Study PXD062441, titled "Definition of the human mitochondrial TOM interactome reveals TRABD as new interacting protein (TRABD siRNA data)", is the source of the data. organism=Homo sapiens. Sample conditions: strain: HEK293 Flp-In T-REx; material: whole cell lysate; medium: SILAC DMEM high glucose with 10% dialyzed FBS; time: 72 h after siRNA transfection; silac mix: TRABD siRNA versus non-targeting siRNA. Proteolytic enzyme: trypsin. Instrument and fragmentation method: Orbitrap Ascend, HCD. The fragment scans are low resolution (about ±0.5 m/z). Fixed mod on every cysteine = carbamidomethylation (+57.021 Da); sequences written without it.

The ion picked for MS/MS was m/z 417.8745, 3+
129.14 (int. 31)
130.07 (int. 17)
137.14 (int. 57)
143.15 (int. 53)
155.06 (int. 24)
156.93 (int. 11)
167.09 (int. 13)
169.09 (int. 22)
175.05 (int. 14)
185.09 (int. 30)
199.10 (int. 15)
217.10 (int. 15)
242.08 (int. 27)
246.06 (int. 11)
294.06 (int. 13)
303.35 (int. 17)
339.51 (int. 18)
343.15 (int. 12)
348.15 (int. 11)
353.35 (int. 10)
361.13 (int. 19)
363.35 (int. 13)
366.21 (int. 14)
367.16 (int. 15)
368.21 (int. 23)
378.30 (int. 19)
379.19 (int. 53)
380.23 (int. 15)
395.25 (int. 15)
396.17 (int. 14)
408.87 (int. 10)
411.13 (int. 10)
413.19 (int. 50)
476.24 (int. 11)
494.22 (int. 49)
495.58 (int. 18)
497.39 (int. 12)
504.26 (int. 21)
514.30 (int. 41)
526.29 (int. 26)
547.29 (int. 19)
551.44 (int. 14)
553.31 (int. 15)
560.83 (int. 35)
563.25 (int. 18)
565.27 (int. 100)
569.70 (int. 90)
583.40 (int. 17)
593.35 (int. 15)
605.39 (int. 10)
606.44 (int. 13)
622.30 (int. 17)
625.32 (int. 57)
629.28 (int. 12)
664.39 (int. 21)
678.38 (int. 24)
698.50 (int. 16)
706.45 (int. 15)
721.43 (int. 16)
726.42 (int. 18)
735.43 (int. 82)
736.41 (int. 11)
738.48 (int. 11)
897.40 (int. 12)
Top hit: IMR(+10.01)DPDTGNSK(+8.01) (prob. 0.99)
Elemental formula: C37[13C]12H84N10[15N]6O19S; Mass error: -2.2 ppm; Explained intensity: 27%; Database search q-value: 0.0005; Measured neutral mass: 1250.602 Da; Order taken from the database: R3-D4, G8-N9
Assigned peaks: 155.06 = y1, 242.08 = y2, 413.19 = y4, 514.30 = y5, 629.28 = y6, 726.42 = y7, 504.26 = y9++, 569.70 = y10++, 526.29 = b4, 137.14 = y1-H2O, 395.25 = y4-H2O, 303.35 = b5-H2O++, 217.10 = a2